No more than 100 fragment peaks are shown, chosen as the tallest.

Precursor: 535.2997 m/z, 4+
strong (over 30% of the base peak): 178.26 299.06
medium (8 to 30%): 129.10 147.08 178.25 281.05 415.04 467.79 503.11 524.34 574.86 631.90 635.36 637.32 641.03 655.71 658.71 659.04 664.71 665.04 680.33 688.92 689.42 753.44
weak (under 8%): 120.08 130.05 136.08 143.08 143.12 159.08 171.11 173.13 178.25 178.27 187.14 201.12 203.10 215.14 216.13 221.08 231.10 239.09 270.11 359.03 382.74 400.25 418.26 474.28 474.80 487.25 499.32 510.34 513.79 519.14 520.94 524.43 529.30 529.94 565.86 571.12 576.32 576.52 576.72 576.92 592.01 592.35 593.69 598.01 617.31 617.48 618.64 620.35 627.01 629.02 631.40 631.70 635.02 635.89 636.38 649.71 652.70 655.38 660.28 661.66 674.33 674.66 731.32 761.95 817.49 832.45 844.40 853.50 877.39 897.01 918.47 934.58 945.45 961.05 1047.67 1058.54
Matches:
1) LSKAVHKAVLTIDEKGTEAAG (99%)
Calculated mass: 2137.1743 Da | Cleavages seen: 16 of 20 | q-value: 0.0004 | Protein's organism: Homo sapiens
Identified fragments: 147.08 (y2) | 173.13 (a2) | 201.12 (b2) | 382.74 (b7^2) | 400.25 (b4) | 418.26 (b8^2) | 467.79 (b9^2) | 499.32 (b5) | 524.34 (b10^2) | 565.86 (b11-18^2) | 574.86 (b11^2) | 598.01 (b17^3) | 631.40 (b12^2) | 631.90 (b12^2 iso1) | 636.38 (b6) | 641.03 (b18^3) | 664.71 (b19^3) | 665.04 (b19^3 iso1) | 688.92 (b13^2) | 689.42 (b13^2 iso1) | 753.44 (b14^2) | 817.49 (b15^2) | 877.39 (y9) | 934.58 (b9) | 961.05 (b18^2) | 1047.67 (b10)

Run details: Sample species: Homo sapiens. Recorded for this sample: material: brain tumor tissue; clinical group: medulloblastoma; extract: HLA class II immunoprecipitation (Tü39 and L243). Protease: none. Fragmentation by HCD; spectra measured on Orbitrap Fusion Lumos.